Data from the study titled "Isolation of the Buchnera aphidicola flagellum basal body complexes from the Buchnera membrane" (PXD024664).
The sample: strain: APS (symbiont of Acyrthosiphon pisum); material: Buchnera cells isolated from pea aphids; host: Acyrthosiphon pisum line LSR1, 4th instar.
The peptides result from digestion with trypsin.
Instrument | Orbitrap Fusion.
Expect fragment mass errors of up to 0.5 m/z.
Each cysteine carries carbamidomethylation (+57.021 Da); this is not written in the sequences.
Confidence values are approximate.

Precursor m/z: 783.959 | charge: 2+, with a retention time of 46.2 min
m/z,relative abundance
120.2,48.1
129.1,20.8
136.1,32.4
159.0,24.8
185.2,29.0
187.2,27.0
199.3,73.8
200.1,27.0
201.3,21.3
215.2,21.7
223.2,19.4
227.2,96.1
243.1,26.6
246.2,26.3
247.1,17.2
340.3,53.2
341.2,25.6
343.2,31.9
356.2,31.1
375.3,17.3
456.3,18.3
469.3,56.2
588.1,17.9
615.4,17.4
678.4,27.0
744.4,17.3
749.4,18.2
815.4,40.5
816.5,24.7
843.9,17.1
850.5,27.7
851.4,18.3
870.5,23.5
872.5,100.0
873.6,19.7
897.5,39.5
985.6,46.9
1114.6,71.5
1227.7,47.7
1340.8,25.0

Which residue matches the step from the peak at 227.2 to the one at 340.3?
Gap: 113.1 | Match: leucine or isoleucine (L/I) | Residue mass: 113.1

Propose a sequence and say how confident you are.
#1 ILLIEIGTEELPAR (0.99)

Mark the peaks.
{"199.3": "a2", "227.2": "b2", "246.2": "y2", "340.3": "b3", "343.2": "y3", "456.3": "y4", "678.4": "b6-NH3", "815.4": "y7", "816.5": "y7 13C", "872.5": "y8", "873.6": "y8 13C", "985.6": "y9", "1114.6": "y10", "1227.7": "y11", "1340.8": "y12"}

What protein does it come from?
Glycine--tRNA ligase beta subunit (glyS, P57235), residues 5 to 18.

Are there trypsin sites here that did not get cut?
None.